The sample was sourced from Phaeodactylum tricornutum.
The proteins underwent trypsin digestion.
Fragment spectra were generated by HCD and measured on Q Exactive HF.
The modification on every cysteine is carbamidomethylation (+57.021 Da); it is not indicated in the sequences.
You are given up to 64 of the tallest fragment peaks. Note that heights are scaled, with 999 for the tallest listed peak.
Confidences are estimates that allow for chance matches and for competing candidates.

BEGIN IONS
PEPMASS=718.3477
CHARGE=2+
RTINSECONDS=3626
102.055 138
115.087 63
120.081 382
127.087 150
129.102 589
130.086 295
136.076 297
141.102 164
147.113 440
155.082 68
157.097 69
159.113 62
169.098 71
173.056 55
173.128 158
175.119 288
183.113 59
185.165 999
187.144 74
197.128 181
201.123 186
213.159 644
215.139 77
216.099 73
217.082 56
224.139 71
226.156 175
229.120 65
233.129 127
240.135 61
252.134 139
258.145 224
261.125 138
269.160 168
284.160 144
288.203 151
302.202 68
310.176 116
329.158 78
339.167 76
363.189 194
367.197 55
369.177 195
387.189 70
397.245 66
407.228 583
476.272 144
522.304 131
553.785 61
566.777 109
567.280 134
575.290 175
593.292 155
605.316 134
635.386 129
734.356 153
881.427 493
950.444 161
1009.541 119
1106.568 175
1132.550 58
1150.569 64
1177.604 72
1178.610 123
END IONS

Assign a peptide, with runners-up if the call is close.
N(+0.98)GLTVEIDGEPYK
Posterior probability: 98%

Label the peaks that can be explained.
147.113 -> y1; 310.176 -> y2; 407.228 -> y3; 593.292 -> y5; 950.444 -> y8; 1150.569 -> y10; 173.056 -> b2; 387.189 -> b4; 129.102 -> y1-H2O; 130.086 -> y1-NH3; 1132.550 -> y10-H2O; 566.777 -> y10-H2O^2; 369.177 -> b4-H2O; 258.145 -> a3; 102.055 -> E immonium; 136.076 -> Y immonium; 567.280 -> y10-H2O^2 isotope